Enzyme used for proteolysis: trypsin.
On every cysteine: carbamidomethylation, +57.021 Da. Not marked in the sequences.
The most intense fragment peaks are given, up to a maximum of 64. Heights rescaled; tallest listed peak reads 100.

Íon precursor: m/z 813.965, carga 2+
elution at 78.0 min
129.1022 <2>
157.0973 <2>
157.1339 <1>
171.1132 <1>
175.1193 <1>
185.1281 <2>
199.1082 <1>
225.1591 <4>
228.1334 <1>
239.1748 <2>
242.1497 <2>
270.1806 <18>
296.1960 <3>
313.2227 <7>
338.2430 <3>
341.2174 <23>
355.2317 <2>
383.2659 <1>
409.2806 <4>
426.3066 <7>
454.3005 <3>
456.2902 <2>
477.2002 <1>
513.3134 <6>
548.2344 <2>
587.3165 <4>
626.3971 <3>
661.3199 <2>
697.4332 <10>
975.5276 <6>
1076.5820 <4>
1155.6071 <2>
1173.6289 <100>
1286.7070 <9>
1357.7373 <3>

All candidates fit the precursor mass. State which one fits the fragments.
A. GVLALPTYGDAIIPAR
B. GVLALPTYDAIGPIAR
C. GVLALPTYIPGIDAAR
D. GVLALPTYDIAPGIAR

Candidate B. In terms of matched b and y ions, the counts are 12 for A, 15 for B, 11 for C and 13 for D.

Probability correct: 0.99
Fragment ions:
129.10 a2
157.10 b2
157.13 int(LA-CO)
171.11 int(IG)
175.12 y1
185.13 int(LA)
199.11 int(PT)
242.15 int(AIG)
270.18 b3
313.22 a4
341.22 b4
426.31 a5
454.30 b5
456.29 y4
477.20 int(PTYD)
513.31 y5
548.23 int(PTYDA)
587.32 y11^2
626.40 y6
661.32 int(PTYDAI)
697.43 y7
975.53 y9
1076.58 y10
1155.61 y11-H2O
1173.63 y11
1286.71 y12
1357.74 y13